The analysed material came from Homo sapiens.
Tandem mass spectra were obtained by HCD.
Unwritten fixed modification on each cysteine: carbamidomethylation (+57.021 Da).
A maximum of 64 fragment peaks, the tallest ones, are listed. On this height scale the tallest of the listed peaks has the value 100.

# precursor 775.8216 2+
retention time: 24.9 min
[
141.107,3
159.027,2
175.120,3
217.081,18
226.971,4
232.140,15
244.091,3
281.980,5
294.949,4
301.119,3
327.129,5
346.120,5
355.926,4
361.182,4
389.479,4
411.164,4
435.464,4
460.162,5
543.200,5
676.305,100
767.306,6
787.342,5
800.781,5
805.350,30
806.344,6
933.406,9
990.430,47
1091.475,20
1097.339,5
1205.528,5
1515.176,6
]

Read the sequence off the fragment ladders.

In neutral form, the 2+ precursor at m/z 775.8216 has a mass of 1549.629 Da.

From a start of water plus a proton (19.018), the y ions read from the C-terminal end:
y1 175.120: +156.102 = R
y2 232.140: +57.020 = G
y3 361.182: +129.042 = E
y ion 676.305: +315.123 = a gap consistent with E + W
y ion 805.350: +129.045 = E
y ion 933.406: +128.056 = Q
y ion 990.430: +57.024 = G
y ion 1091.475: +101.045 = T
y ion 1205.528: +114.053 = N
The gap from the last y ion to the whole peptide (MH+) is 345.11, which corresponds to an open gap

Stepping through the b ions from the N-terminus, beginning from a proton (1.007):
b2 217.081: +216.074 = a gap consistent with D + T, or E + S
b3 346.120: +129.039 = E
b4 460.162: +114.042 = N

Partial sequence: [216.074 Da]ENTGQE[315.123 Da]EGR.

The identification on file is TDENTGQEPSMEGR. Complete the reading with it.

TD weighs 216.075, for the gap of 216.074.
PSM weighs 315.125, for the gap of 315.123.
Calculated mass 1549.631 Da; observed 1549.629 Da.

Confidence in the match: 0.99
Matched peaks: 676.31 (y6), 990.43 (y9), 805.35 (y7), 1091.48 (y10), 217.08 (b2), 232.14 (y2), 933.41 (y8), 767.31 (parent-NH3++), 1205.53 (y11), 787.34 (y7-H2O), 543.20 (b5-H2O), 460.16 (b4), 346.12 (b3), 361.18 (y3), 244.09 (EN internal), 175.12 (y1)